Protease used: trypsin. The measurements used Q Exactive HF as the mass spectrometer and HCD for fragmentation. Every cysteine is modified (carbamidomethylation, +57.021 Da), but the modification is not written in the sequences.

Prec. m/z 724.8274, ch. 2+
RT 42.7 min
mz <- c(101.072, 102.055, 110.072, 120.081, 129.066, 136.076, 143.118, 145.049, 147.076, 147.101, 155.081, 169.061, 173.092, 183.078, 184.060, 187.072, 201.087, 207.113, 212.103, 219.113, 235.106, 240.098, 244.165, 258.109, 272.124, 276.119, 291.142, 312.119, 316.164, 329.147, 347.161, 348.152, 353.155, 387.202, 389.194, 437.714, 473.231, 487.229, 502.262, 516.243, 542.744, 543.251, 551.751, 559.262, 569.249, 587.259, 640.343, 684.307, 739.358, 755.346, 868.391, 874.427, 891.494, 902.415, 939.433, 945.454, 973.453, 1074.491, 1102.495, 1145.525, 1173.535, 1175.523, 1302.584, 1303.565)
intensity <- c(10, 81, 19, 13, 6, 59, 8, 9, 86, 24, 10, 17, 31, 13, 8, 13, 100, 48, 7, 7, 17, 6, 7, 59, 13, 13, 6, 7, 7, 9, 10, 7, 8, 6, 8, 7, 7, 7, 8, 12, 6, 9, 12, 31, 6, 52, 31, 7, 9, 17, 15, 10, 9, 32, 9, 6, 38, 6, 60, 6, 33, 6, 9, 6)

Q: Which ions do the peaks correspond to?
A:
147.08 → y2
276.12 → y3
235.11 → b2
587.26 → b5
684.31 → b6
755.35 → b7
902.42 → b8
973.45 → b9
487.23 → b9(2+)
1102.50 → b10
551.75 → b10(2+)
1173.54 → b11
1302.58 → b12
129.07 → y2-H2O
258.11 → y3-H2O
329.15 → y4-H2O
569.25 → b5-H2O
542.74 → b10-H2O(2+)
207.11 → a2
559.26 → a5
874.43 → a8
945.45 → a9
169.06 → internal EG-H2O
173.09 → internal AE-CO
183.08 → internal AE-H2O
187.07 → internal EG
201.09 → internal AE
219.11 → internal AF
272.12 → internal AEA
316.16 → internal PAF
353.16 → internal TNH
387.20 → internal PAFA
516.24 → internal PAFAE
102.06 → immonium E
110.07 → immonium H
120.08 → immonium F
136.08 → immonium Y

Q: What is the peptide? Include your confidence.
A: AYTNHPAFAEAEGA - confident, 99%

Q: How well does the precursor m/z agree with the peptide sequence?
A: The calculated m/z comes out at 724.8257, for an error of +2.4 ppm.